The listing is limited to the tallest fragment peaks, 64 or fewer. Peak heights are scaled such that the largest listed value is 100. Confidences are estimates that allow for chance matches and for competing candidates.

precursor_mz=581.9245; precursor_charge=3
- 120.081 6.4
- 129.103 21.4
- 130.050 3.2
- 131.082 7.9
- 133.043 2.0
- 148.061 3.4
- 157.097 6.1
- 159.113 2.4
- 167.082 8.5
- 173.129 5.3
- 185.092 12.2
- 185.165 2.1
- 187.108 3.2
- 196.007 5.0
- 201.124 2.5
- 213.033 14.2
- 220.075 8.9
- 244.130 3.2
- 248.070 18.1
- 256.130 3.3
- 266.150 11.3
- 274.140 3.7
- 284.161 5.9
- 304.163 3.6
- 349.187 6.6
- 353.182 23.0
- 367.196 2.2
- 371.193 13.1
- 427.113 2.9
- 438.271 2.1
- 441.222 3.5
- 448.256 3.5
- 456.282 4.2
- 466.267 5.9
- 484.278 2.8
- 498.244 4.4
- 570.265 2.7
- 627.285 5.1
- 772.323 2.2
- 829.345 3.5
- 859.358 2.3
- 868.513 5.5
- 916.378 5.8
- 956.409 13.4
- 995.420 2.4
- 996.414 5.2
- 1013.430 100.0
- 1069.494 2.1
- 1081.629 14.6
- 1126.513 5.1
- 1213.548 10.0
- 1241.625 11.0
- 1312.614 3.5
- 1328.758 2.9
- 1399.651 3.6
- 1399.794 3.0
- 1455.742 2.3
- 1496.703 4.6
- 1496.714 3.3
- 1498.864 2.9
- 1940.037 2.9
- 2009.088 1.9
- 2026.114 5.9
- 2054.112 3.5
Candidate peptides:
#1 SC(+57.02)PSVSIPSSDEH(+57.02)RE [65%]
#2 SC(+57.02)PSVSIPSSDE(+57.02)HRE [5%]
Precursor neutral mass: 1742.752 Da
Ion assignments for the first candidate: 130.050 (y1-H2O); 133.043 (imm. C(cam)); 148.061 (y1); 157.097 (internal-PS-CO); 159.113 (internal-SV-CO); 167.082 (internal-PS-H2O); 173.129 (internal-SI-CO); 185.092 (internal-PS); 187.108 (internal-SV); 201.124 (internal-SI); 220.075 (a2); 248.070 (b2); 256.130 (internal-SVS-H2O); 266.150 (internal-PSV-H2O); 274.140 (internal-SVS); 284.161 (internal-PSV); 304.163 (y2); 371.193 (internal-PSVS); 484.278 (internal-PSVSI); 498.244 (y3); 627.285 (y4); 829.345 (y6); 916.378 (y7); 995.420 (y8-H2O); 1013.430 (y8); 1126.513 (y9); 1213.548 (y10); 1312.614 (y11); 1399.651 (y12); 1496.703 (y13)

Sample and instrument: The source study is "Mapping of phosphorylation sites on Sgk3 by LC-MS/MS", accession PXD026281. The sample material stems from Homo sapiens. The sample: strain: HEK 293T cells (expression host); material: purified recombinant Sgk3 protein; extract: GluC digest. The proteins had been digested by Glu-C. Instrument used: Q Exactive. Peaks come from MaxQuant's processed lists, in which most multiply charged fragments are given as 1+.